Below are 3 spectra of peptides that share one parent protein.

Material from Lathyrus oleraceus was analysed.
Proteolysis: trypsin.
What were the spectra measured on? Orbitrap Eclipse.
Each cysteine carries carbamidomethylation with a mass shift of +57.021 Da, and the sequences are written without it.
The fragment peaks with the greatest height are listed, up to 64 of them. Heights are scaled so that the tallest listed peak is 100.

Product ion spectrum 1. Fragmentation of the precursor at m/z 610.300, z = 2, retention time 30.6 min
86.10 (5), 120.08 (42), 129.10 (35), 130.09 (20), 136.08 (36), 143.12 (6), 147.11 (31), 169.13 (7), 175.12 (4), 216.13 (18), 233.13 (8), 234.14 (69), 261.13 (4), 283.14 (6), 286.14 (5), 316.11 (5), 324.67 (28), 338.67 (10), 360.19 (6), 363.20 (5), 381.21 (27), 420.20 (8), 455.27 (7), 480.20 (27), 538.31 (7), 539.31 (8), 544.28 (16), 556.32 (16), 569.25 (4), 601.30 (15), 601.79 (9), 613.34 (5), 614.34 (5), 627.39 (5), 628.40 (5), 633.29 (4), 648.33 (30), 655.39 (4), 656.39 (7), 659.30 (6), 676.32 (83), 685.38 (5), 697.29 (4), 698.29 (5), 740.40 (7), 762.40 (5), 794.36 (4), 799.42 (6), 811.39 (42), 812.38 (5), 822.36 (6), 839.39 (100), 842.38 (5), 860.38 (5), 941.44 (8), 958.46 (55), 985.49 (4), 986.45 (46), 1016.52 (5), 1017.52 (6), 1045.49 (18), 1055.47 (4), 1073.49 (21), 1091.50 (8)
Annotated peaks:
ion	m/z
y1	147.11
y2	234.14
y3	381.21
y4	544.28
y6	740.40
b3	480.20
b5	676.32
b5++	338.67
b6	839.39
b7	986.45
b8	1073.49
y1-H2O	129.10
y1-NH3	130.09
y2-H2O	216.13
y3-H2O	363.20
y8-H2O	1045.49
b5-NH3	659.30
b6-NH3	822.36
b8-H2O	1055.47
a5	648.33
a6	811.39
a7	958.46
p-H2O++	601.30
p-NH3++	601.79
internal PVY	360.19
immonium F	120.08
immonium Y	136.08
Possible peptides: {"RYCPVYFSK": "99%"}

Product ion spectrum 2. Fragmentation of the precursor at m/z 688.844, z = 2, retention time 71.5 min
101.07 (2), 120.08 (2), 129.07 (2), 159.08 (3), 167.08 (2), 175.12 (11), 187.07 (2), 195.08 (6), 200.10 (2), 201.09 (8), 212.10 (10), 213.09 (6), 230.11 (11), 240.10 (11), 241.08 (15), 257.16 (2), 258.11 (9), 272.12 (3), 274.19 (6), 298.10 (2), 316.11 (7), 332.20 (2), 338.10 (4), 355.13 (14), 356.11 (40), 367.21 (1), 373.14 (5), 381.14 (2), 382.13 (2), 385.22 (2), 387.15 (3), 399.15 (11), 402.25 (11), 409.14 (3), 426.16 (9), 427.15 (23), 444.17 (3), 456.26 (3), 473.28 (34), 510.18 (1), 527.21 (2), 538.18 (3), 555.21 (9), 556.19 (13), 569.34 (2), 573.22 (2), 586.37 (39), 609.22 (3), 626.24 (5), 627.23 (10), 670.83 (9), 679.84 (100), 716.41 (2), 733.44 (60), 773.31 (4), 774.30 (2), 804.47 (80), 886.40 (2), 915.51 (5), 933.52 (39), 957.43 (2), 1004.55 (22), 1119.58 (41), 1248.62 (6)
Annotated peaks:
ion	m/z
y1	175.12
y2	274.19
y3	402.25
y4	473.28
y5	586.37
y6	733.44
y7	804.47
y8	933.52
y9	1004.55
y10	1119.58
y11	1248.62
b2	258.11
b3	373.14
b4	444.17
b5	573.22
y2-NH3	257.16
y3-NH3	385.22
y4-NH3	456.26
y5-NH3	569.34
y6-NH3	716.41
y8-H2O	915.51
b2-H2O	240.10
b2-NH3	241.08
b3-H2O	355.13
b3-NH3	356.11
b4-H2O	426.16
b4-NH3	427.15
b5-H2O	555.21
b5-NH3	556.19
b6-H2O	626.24
b6-NH3	627.23
b7-H2O	773.31
b7-NH3	774.30
b8-H2O	886.40
b9-H2O	957.43
a1	101.07
a2	230.11
p-H2O++	679.84
internal DA-CO	159.08
internal DA	187.07
internal AQ	200.10
internal AE	201.09
internal AEA	272.12
internal EDA-H2O	298.10
internal EDA	316.11
internal AFL	332.20
internal DAEA	387.15
immonium F	120.08
Possible peptides: {"QEDAEAFLAQVR": "99%"}

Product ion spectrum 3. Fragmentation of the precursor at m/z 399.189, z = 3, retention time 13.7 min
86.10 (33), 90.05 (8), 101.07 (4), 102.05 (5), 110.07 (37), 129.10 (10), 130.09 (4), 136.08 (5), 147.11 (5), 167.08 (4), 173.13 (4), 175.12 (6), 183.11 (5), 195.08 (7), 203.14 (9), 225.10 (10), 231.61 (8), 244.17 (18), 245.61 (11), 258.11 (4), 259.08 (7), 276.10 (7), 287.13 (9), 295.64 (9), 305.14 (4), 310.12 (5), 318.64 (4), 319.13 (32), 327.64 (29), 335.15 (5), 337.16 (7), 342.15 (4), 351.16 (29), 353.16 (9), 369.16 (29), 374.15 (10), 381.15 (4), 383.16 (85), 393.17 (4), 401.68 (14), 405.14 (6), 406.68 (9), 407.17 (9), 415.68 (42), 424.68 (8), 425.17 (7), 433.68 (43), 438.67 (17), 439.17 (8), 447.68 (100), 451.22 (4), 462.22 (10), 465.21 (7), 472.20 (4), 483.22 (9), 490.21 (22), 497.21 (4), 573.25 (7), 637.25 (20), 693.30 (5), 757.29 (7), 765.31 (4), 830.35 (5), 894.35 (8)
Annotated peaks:
ion	m/z
y1	90.05
y2	203.14
b2	225.10
b3	353.16
b4	490.21
b4++	245.61
b5	637.25
b5++	319.13
b6	765.31
b6++	383.16
b7	894.35
b7++	447.68
b8++	497.21
b3-H2O	335.15
b4-H2O	472.20
b5-CH4SO	573.25
b5-H2O++	310.12
b6-H2O++	374.15
b7-CH4SO	830.35
b7-H2O++	438.67
b7-NH3++	439.17
a4	462.22
internal QE	258.11
internal M(ox)Q	276.10
internal M(ox)QE	405.14
immonium L/I	86.10
immonium Q	101.07
immonium E	102.05
immonium H	110.07
Possible peptides: {"HSQHM(ox)QEVIA": "99%"}

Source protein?
Protein TIC 22, chloroplastic (TIC22, Q9ZST9, Pisum sativum).

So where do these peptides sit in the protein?
QEDAEAFLAQVR (96-107), RYCPVYFSK (179-187), HSQHMQEVIA (243-252).

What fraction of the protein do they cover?
31 of its 252 residues (12%).